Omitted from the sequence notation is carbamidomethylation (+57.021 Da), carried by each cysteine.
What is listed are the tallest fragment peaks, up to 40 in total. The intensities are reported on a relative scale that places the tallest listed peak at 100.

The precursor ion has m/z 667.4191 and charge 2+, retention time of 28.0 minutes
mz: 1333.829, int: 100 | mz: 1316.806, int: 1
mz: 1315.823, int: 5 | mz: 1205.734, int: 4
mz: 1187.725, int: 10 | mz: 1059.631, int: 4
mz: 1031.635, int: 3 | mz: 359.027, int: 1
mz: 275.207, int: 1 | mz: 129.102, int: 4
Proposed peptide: RIYSQKIGIKK (prob. 60%); alternatively KVAQLRSLYKK (prob. 10%)
Different peptides fit this precursor.
Neutral mass: 1332.824 Da
Annotated peaks, taking the likeliest candidate:
| m/z | ion |
|---|---|
| 129.102 | y1-H2O |
| 275.207 | y2 |
| 1031.635 | a9 |
| 1059.631 | b9 |
| 1187.725 | b10 |
| 1333.829 | p |

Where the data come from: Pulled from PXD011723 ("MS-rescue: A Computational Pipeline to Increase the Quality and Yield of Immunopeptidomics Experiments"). The sample was sourced from Homo sapiens. The analysis was done without digesting the sample with a protease. The data come from Orbitrap Fusion Lumos.